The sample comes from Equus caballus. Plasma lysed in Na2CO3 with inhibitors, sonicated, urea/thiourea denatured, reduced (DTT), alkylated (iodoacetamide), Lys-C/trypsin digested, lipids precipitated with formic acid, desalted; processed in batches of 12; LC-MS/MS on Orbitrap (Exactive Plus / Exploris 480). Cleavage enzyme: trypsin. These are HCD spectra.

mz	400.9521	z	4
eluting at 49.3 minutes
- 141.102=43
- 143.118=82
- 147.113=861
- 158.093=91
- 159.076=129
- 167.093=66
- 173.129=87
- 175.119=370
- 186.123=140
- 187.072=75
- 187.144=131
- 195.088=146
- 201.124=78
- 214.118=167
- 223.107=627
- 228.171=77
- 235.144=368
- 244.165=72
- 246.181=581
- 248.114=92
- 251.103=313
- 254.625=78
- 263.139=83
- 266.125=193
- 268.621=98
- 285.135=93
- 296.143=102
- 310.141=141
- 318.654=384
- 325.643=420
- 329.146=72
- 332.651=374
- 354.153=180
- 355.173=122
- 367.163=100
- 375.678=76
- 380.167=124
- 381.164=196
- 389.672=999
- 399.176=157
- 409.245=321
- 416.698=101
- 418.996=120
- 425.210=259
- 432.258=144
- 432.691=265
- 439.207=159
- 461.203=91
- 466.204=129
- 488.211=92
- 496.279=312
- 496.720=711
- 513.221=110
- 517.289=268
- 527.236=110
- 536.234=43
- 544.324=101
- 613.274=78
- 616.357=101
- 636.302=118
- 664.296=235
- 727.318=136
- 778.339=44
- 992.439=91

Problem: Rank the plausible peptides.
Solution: AGHNFHNVDLSYVK (near certain, 99%)

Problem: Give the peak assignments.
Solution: 147.11 -> y1; 167.09 -> GH-CO internal; 173.13 -> LS-CO internal; 186.12 -> NV-CO internal; 195.09 -> GH internal; 201.12 -> LS internal; 214.12 -> NV internal; 223.11 -> SY-CO internal; 228.17 -> y2-H2O; 235.14 -> YV-CO internal; 246.18 -> y2; 248.11 -> b3-H2O; 251.10 -> SY internal; 263.14 -> YV internal; 266.13 -> b3; 285.14 -> FH internal; 329.15 -> NVD internal; 332.65 -> b6^2; 380.17 -> b4; 381.16 -> b7-NH3^2; 389.67 -> b7^2; 399.18 -> HNF internal; 409.25 -> y3; 439.21 -> b8^2; 466.20 -> HNVD internal; 488.21 -> b9-NH3^2; 496.28 -> y4; 496.72 -> b9^2; 513.22 -> NFHN internal; 527.24 -> b5; 536.23 -> HNFH internal; 636.30 -> a6; 664.30 -> b6; 778.34 -> b7; 992.44 -> b9

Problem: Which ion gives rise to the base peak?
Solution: m/z 389.672 corresponds to b7^2, i.e. the first 7 residues (AGHNFHN), charge 2+.